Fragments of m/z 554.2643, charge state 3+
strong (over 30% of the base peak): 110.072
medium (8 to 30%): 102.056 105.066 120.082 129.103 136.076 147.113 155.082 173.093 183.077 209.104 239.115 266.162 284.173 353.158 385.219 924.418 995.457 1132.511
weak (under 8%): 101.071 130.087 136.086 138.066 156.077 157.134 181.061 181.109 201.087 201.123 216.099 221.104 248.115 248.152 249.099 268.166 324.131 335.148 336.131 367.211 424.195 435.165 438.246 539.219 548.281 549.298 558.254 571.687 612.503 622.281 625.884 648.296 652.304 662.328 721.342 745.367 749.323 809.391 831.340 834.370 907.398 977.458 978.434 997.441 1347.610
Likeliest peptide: EAISQHADFNYTHK - 99%
Modified residues: none
Formula: C73H105N21O24
Calculated mass: 1659.7641 Da
Mass error: +4.2 ppm
Cleavages seen: 11 of 13
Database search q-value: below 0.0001
Source protein: Elongation factor G (fusA, A0A0B7GY56)
Stretches of unproven order: E1-A2, S4-Q5
Assignments: y1 at 147.113, y2 at 284.173, y3 at 385.219, y4 at 548.281, y5 at 662.328, y6 at 809.391, y7 at 924.418, y8 at 995.457, y9 at 1132.511, y11 at 1347.610, b2 at 201.087, y1-H2O at 129.103, y1-NH3 at 130.087, y2-H2O at 266.162, y3-H2O at 367.211, y7-NH3 at 907.398, y8-H2O at 977.458, y8-NH3 at 978.434, y9-NH3^2+ at 558.254, y10-NH3^2+ at 622.281, b2-H2O at 183.077, b8-H2O at 834.370, b13-NH3^2+ at 749.323, a1 at 102.056, a2 at 173.093, HA-CO internal at 181.109, IS internal at 201.123, HA internal at 209.104, SQ internal at 216.099, TH-H2O internal at 221.104, TH internal at 239.115, HAD internal at 324.131, SQH-H2O internal at 335.148, SQH internal at 353.158, SQHA internal at 424.195, imm Q at 101.071, imm H at 110.072, imm F at 120.082, imm Y at 136.076

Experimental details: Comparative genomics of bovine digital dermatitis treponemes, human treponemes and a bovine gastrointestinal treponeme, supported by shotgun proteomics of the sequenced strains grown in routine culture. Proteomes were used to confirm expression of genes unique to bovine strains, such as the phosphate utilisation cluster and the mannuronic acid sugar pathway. The sample: material: cell pellet. Proteins were cut into peptides with trypsin. Instrument for these spectra: Q Exactive.